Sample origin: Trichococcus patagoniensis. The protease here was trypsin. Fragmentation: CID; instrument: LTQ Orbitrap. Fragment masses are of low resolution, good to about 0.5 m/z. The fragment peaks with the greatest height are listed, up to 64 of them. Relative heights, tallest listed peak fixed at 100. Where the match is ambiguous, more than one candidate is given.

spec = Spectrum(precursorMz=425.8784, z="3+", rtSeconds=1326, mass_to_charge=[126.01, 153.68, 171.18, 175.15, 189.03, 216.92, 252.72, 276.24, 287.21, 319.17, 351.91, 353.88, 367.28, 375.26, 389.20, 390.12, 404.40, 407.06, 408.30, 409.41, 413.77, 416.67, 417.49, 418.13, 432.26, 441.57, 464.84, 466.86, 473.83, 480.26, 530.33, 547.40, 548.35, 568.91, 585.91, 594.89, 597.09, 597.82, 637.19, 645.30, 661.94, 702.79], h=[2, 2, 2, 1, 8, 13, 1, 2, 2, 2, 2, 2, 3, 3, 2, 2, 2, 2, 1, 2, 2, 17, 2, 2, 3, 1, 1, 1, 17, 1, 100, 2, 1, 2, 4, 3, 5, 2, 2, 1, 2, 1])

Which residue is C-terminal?
The residue is arginine (R).

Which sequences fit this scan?
#1 SEIEDELRER (prob. 99%)

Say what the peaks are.
409.41 = y6^2, 473.83 = y7^2, 530.33 = y8^2, 594.89 = y9^2, 216.92 = b2, 189.03 = a2

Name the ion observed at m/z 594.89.
The signal at m/z 594.89 corresponds to y9^2, namely the last 9 residues (EIEDELRER), charge 2+.